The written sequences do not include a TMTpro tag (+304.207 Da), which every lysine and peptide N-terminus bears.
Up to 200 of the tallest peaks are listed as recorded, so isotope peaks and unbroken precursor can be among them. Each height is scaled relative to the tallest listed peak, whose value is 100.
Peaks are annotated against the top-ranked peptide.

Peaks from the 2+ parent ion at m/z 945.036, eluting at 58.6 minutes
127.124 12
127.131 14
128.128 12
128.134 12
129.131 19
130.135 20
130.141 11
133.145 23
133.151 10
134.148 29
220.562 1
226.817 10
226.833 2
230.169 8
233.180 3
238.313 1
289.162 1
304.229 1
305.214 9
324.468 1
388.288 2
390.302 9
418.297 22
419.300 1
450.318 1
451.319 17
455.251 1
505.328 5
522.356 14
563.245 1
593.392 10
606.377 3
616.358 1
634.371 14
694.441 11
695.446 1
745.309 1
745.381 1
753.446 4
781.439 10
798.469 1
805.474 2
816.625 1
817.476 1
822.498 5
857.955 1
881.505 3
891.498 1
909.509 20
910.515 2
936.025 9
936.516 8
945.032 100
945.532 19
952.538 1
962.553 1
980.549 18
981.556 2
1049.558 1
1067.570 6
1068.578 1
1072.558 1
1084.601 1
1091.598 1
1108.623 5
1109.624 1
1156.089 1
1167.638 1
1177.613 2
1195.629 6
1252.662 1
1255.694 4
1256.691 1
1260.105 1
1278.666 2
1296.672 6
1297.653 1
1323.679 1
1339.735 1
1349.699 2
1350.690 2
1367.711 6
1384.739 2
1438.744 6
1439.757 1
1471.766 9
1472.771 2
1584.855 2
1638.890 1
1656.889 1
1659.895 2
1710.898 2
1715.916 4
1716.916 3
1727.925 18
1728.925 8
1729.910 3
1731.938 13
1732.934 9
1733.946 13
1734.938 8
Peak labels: 451.319 [y1+ +K]; 522.356 [y2+ +A]; 593.392 [y3+ +A]; 694.441 [y4+ +T]; 822.498 [y5+ +Q]; 1108.623 [y8+ +QAS]; 1255.694 [y9+ +F]; 1384.739 [y10+ +E]; 1471.766 [y11+ +S]; 418.297 [b1+ +I]; 505.328 [b2+ +S]; 634.371 [b3+ +E]; 781.439 [b4+ +F]; 1067.570 [b7+ +QAS]; 1195.629 [b8+ +Q]; 1296.672 [b9+ +T]; 1367.711 [b10+ +A]; 1438.744 [b11+ +A]; 805.474 [y5-NH3+]; 962.553 [y7-H2O+]; 1091.598 [y8-NH3+]; 616.358 [b3-H2O+]; 1049.558 [b7-H2O+]; 1177.613 [b8-H2O+]; 1278.666 [b9-H2O+]; 1349.699 [b10-H2O+]; 390.302 [a1+]; 606.377 [a3+]; 753.446 [a4+]; 1167.638 [a8+]; 936.025 [precursor-H2O++]; 945.032 [precursor++]; 305.214 [whole tag]; 127.124 [reporter]; 127.131 [reporter]; 128.128 [reporter]; 128.134 [reporter]; 129.131 [reporter]; 130.135 [reporter]; 130.141 [reporter]; 133.145 [reporter]; 133.151 [reporter]; 134.148 [reporter]; 419.300 [b1+ 13C]; 695.446 [y4+ 13C]; 945.532 [precursor++ 13C]; 1068.578 [b7+ 13C]; 1109.624 [y8+ 13C]; 1256.691 [y9+ 13C]; 1439.757 [b11+ 13C]; 1472.771 [y11+ 13C]
Potential peptides: {"ISEFQASQTAAK": 0.99}
Elemental formula: C71[13C]14H139N17[15N]4O26
Theoretical neutral mass: 1888.0551 Da
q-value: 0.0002
Protein: Uncharacterized protein (Bd0161, Q6MRC7)
Taxon: Bdellovibrio bacteriovorus
Residues the ladder does not order: Q5-S7

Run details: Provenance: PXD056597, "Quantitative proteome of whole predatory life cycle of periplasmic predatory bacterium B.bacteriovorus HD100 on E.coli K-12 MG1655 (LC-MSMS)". In terms of species, the sample is from Bdellovibrio bacteriovorus HD100. Conditions of this sample: strain: HD100 and K-12 MG1655; material: cell pellet; genotype: wild type; medium: Ca/HEPES buffer. Proteins were subjected to digestion with trypsin. Instrument used: Orbitrap Fusion Lumos.